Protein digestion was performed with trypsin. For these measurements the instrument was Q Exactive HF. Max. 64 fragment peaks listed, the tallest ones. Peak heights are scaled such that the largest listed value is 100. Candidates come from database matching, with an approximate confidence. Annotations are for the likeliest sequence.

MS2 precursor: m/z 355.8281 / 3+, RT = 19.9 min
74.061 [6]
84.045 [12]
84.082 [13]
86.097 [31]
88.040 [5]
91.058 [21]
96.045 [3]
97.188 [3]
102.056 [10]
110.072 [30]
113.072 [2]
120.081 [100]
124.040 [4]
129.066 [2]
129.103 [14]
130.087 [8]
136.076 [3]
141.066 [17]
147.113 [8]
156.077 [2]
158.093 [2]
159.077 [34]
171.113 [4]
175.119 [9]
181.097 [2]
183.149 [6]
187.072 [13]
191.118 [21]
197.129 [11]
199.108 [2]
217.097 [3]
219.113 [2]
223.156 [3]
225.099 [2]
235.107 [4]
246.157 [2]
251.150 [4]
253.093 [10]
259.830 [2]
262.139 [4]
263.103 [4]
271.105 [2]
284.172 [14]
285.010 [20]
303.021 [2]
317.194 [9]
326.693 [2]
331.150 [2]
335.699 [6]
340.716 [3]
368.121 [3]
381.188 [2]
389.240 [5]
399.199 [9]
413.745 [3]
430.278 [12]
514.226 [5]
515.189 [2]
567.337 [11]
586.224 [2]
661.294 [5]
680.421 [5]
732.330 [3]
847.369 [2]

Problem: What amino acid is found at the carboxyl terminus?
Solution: K = lysine.

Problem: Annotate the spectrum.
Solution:
Imm-F 120.08
Imm-H 110.07
a2 191.12
y1-18 129.10
Imm-K-17 84.08
y3 399.20
y1 147.11
y1-17 130.09
y1^2 74.06
y4 514.23
y5 661.29
Imm-D 88.04
y2 262.14
y6 732.33
int DHD 368.12
b2 219.11
int FDHD 515.19
y5^2 331.15
y3-18 381.19

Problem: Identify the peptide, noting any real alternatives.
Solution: AFDAFDHDK
Probability: 99%

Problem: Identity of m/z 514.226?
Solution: m/z 514.226 is due to y4, that is, the last 4 residues (DHDK), charge 1+.

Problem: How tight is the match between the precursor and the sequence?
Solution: Since the calculated m/z is 355.8261, the error works out to +5.8 ppm.

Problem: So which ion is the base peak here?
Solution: Ion: Imm-F. m/z: 120.081. Corresponds to the immonium ion of phenylalanine.

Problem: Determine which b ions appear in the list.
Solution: b2.